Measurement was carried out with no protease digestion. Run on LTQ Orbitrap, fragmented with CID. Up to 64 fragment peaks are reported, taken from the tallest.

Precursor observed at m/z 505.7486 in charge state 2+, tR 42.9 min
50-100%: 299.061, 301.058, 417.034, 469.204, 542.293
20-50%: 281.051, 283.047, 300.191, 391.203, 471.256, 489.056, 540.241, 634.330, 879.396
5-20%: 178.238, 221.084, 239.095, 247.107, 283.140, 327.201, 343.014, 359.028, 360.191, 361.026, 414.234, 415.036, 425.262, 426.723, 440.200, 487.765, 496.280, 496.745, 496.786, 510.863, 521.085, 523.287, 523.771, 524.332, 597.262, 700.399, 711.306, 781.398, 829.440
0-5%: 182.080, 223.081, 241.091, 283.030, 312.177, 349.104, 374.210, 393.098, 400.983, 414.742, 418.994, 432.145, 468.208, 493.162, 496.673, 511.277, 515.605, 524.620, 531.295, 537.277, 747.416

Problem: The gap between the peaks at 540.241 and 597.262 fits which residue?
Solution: Here the gap is 57.021, a match for glycine (G) with its residue mass of 57.021.

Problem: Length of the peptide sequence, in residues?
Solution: The peptide has 11 residues.

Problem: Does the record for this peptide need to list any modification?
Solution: The answer is no.

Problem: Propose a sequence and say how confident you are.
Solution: GEPGQAGNPAL (0.99)

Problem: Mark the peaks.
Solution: y6 at 542.293 | b5 at 469.204 | b6 at 540.241 | y5 at 471.256 | y3 at 300.191 | b10 at 879.396 | b8 at 711.306 | precursor-18^2 at 496.745 | b7 at 597.262 | y4 at 414.234 | internal-PGQ at 283.140

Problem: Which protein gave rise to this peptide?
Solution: Filamin-B (FLNB, O75369), residues 2376 to 2386.